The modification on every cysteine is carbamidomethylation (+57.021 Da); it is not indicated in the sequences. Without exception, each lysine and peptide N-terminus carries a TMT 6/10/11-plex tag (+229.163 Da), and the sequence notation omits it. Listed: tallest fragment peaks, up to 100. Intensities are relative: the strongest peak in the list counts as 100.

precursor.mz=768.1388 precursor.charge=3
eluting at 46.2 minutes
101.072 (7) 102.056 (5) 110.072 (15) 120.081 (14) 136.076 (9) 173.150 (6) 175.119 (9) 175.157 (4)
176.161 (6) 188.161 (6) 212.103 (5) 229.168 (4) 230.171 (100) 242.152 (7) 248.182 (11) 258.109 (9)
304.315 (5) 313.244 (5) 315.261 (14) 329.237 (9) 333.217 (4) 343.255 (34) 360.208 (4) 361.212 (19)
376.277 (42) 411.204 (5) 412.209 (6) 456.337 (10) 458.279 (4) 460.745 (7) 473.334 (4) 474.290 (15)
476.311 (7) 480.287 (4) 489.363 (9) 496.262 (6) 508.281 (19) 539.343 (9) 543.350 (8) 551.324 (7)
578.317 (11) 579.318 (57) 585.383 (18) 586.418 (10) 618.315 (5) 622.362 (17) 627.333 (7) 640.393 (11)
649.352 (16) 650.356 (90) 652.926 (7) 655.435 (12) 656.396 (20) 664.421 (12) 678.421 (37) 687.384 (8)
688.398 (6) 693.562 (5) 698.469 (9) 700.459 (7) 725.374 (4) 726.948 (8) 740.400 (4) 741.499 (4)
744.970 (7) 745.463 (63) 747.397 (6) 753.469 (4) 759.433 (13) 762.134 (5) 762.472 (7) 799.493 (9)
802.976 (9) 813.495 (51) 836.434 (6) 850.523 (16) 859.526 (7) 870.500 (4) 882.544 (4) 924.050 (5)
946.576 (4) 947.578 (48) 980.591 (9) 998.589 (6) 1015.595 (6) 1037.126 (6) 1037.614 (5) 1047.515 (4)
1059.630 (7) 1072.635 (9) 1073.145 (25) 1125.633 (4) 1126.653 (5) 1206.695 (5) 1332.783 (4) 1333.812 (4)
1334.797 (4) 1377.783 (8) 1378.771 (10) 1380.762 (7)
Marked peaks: 230.171 = tag ion; 745.463 = y9^2; 813.495 = b5; 947.578 = y6; 376.277 = y1; 678.421 = b8^2; 343.255 = b1; 585.383 = b3; 850.523 = y5; 474.290 = y6^2; 315.261 = a1; 640.393 = y3; 456.337 = b2; 802.976 = y10^2; 539.343 = y2; 136.076 = imm. Y; 980.591 = y13^2; 698.469 = b4; 726.948 = b9^2; 543.350 = int GQK; 762.472 = precursor-17^3; 652.926 = y7^2; 859.526 = y11^2; 101.072 = imm. Q; 998.589 = b7; 924.050 = y12^2; 762.134 = precursor-18^3; 102.056 = imm. E; 753.469 = y4; 882.544 = b12^2; 870.500 = b6
Proposed sequence: IIELN[Deamidated]GQKPPLTYK (prob. 0.99)
PTMs: deamidation on N5; Monoisotopic mass: 2301.3917 Da; Cleavages seen: 13 of 13; Organism: Rattus norvegicus; Measured neutral mass: 2301.395 Da; Stretches of unproven order: none

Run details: Source species: Rattus norvegicus. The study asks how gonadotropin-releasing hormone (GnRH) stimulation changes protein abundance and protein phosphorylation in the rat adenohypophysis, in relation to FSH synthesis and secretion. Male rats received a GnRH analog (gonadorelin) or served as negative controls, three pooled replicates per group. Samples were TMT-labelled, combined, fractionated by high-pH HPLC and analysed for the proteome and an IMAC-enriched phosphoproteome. Sample conditions: material: adenohypophysis; multiplexed conditions: negative control and GnRH (gonadorelin) treated. For digestion, trypsin was used. Fragmentation by HCD; spectra measured on Q Exactive HF.